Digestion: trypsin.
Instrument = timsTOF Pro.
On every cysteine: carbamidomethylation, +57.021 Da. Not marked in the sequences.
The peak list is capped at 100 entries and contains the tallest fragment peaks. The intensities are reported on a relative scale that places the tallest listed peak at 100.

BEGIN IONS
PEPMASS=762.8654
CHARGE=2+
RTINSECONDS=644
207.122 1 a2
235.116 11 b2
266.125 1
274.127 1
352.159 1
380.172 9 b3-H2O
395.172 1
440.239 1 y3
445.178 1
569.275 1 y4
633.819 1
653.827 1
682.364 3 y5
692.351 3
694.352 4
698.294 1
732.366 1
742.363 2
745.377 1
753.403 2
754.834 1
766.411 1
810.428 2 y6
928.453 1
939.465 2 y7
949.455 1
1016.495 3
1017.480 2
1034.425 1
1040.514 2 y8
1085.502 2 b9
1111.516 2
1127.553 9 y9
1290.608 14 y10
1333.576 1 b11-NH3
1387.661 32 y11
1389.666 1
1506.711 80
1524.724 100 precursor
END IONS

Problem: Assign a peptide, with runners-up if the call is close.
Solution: HPYSTEQLEHQR [99%]

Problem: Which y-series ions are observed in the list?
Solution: y3, y4, y5, y6, y7, y8, y9, y10 and y11.